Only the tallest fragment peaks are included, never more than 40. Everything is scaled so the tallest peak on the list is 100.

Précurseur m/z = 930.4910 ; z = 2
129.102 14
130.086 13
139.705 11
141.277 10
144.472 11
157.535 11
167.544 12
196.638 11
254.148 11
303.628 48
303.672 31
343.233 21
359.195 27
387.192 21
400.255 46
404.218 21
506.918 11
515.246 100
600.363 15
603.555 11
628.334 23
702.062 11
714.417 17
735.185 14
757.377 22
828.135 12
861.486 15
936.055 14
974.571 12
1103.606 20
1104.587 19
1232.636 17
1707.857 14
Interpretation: IDALNTEELRTLC[Carbamidomethyl]RR
Estimated probability: 0.90
Not ruled out: none
Modifications: carbamidomethylation on C13
Molecular formula: C76H134N26O26S
Precursor mass error: -0.5 ppm
Explained intensity: 17%
Bond coverage: 4 of 14
From protein: Oxidation resistance protein 1 (OXR1, Q8N573)
Protein positions: 664-678
Assignments:
861.486	y6
974.571	y7
1103.606	y8
1232.636	y9
628.334	b6
757.377	b7

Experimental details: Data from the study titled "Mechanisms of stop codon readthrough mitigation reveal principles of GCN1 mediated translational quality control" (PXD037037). The study's record names Caenorhabditis elegans and Homo sapiens. Digestion: trypsin. Note that the data were acquired on Q Exactive HF with HCD fragmentation.